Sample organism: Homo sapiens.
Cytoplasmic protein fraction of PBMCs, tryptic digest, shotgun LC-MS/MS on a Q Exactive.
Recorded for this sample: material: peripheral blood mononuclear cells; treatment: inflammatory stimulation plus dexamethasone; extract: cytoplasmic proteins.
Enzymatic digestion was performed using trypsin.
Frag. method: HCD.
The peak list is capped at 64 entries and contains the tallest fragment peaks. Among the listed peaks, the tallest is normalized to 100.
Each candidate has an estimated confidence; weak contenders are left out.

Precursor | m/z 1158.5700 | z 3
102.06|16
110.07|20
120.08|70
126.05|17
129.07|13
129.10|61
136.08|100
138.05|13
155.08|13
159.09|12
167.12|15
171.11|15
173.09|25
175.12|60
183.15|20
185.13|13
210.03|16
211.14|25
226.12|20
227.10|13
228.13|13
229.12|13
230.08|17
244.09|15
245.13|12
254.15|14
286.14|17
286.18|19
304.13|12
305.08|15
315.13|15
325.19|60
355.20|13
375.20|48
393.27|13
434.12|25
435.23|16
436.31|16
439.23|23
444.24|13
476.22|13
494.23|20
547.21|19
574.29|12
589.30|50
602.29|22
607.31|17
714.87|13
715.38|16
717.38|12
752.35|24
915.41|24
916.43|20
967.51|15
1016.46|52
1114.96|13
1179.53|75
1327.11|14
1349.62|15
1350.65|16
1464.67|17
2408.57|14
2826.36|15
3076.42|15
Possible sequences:
* IATSAYIPLNNYLVFNDVDGLYTYTFEAER selected as M+1 | 75%
Neutral mass: 3472.688 Da (M+1 peak)
Ion assignments: {"136.08": "imm. Y", "1179.53": "y9", "120.08": "imm. F", "325.19": "int(PLN)", "175.12": "y1", "1016.46": "y8", "589.30": "b6-H2O", "375.20": "y3", "211.14": "int(IP)", "173.09": "int(AT)", "752.35": "y6", "915.41": "y7", "439.23": "int(PLNN)", "602.29": "int(PLNNY)", "183.15": "int(IP-CO)", "286.18": "b3", "1464.67": "y12", "230.08": "int(ND)", "607.31": "b6", "715.38": "int(PLNNYL)", "102.06": "imm. E", "1349.62": "y11", "167.12": "b2-H2O", "171.11": "int(GL)", "476.22": "int(VFND)", "185.13": "b2", "155.08": "int(AT-H2O)", "228.13": "int(LN)", "355.20": "b4-H2O", "444.24": "b5"}